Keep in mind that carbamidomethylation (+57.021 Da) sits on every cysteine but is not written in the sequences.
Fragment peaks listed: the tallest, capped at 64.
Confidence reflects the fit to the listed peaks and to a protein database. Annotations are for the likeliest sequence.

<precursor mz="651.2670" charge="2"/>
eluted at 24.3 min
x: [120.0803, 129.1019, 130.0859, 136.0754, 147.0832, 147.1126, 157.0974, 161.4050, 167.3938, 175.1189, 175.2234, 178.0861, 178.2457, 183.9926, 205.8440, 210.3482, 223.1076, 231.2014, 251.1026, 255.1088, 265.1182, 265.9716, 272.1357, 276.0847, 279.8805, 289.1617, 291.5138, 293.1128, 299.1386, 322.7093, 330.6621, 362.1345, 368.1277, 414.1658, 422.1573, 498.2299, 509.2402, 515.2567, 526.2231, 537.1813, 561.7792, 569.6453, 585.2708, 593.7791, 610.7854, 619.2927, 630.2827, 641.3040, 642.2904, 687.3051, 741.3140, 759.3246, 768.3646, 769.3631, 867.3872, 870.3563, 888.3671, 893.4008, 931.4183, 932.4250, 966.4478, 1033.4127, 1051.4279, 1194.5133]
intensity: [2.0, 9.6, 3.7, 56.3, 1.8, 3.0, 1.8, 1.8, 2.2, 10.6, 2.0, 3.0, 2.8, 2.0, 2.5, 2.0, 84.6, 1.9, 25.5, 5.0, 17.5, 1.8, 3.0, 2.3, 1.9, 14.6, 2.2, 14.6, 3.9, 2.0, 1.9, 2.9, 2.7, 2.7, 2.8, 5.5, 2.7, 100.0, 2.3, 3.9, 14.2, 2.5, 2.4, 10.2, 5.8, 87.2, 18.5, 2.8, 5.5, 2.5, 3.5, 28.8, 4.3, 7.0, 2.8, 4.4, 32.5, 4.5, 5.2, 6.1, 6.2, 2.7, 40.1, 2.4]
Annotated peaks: 136.0754 imm Y, 175.1189 y1, 223.1076 a2, 251.1026 b2, 265.1182 internal YE-28, 272.1357 y2-17, 289.1617 y2, 293.1128 internal YE, 414.1658 b3, 422.1573 internal YEE, 498.2299 y4-17, 515.2567 y4, 526.2231 y8(2+), 537.1813 internal YEED, 630.2827 y5, 741.3140 y6-18, 759.3246 y6, 870.3563 y7-18, 888.3671 y7, 1033.4127 y8-18, 1051.4279 y8
ID: SYYEEDPENR
Assignment confidence: 99%
Also possible: none found
Modifications: none
Share of listed intensity explained: 66%
Backbone bonds with an ion: 7 of 9
Observed mass: 1300.519 Da
Residues the ladder does not order: S1-Y2, P7-E8

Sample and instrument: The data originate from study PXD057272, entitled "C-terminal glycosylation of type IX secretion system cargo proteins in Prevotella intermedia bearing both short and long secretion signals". The sample was sourced from Prevotella intermedia ATCC 25611 = DSM 20706. Protein cleavage by trypsin. MS used: Orbitrap Fusion Lumos.